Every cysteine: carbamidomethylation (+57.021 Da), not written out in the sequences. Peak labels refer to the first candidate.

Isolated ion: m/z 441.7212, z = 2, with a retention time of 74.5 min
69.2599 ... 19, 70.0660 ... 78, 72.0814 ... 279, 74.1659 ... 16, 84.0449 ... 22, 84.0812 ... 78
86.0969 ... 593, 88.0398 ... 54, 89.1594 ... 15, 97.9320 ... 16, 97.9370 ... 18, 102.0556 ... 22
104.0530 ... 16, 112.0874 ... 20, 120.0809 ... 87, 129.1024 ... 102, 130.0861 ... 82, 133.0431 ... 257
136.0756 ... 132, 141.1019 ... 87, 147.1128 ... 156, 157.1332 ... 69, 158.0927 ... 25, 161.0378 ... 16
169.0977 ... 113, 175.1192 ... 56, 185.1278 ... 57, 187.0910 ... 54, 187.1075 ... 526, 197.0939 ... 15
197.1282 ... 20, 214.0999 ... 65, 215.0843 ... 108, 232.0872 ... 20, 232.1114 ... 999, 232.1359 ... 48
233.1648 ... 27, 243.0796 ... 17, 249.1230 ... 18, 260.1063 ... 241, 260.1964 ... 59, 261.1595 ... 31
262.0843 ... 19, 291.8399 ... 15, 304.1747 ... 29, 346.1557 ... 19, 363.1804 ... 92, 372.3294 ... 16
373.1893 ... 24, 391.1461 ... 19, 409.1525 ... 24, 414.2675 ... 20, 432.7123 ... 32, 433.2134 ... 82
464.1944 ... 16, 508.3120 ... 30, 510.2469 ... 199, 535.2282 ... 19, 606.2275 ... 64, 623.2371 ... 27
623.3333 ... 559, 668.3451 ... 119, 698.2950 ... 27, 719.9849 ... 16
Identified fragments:
y1	175.12
y3	363.18
y4	510.25
y5	623.33
b2	260.11
b3	373.19
y1-NH3	158.09
y3-NH3	346.16
a1	133.04
a2	232.11
prec-H2O^2	432.71
internal-LF-CO	233.16
internal-LF	261.16
imm(V)	72.08
imm(L/I)	86.10
imm(M)	104.05
imm(R-NH3)	112.09
imm(F)	120.08
Assignment: CVLFMGR, 99%
PTMs: only the fixed ones; Matched intensity: 57%; Cleavages seen: 4 of 6; Protein's organism: Nematostella vectensis; Neutral mass: 881.428 Da; Residues the ladder does not order: C1-V2, M5-G6

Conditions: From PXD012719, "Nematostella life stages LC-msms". Organism of origin: Nematostella vectensis. enzyme=trypsin. Instrument: Q Exactive; fragmentation: HCD.